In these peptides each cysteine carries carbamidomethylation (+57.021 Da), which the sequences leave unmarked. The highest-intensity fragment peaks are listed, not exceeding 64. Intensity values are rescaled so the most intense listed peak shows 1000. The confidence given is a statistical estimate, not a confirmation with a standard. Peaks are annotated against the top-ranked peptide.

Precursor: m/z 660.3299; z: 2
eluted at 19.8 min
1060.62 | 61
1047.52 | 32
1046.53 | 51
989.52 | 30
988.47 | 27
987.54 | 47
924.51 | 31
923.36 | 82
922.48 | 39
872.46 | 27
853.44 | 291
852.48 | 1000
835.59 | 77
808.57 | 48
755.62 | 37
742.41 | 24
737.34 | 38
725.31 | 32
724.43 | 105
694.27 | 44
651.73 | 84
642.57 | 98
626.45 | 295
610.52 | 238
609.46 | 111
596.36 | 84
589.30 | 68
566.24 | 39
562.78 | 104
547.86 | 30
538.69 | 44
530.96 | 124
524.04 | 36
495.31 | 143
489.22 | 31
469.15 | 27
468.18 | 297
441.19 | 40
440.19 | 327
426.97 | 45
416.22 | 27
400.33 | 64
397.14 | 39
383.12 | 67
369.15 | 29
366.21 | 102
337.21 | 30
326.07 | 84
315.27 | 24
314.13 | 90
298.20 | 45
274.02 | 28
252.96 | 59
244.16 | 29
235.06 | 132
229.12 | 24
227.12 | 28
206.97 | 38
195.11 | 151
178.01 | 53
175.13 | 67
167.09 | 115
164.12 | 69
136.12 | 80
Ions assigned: y2-NH3 (227.12), y2 (244.16), b3 (274.02), y3 (400.33), a5 (440.19), b5 (468.18), b5 M+1 (469.15), y8²⁺ (495.31), y10²⁺ (589.30), y5-NH3 (609.46), y5 (626.45), b7 (694.27), y6-H2O (737.34), y7 (852.48), y7 M+1 (853.44), y8 (989.52), y9 (1046.53), y9 M+1 (1047.52)
Best match: AAMGHPEPERPK
Estimated confidence: 0.99
Molecular formula: C56H90N18O17S
Calculated mass: 1318.6452 Da
Precursor mass error: +0.0 ppm
Explained intensity: 50%
Cleavages seen: 7 of 11
Observed mass: 1318.645 Da
Order not fixed by the main ion series: P6-E7, P8-E9, P11-K12

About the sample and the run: Taxon: Mycolicibacterium smegmatis. The digest was prepared with trypsin. Spectrometer: Orbitrap Fusion. Fragment m/z values are accurate only to about 0.5.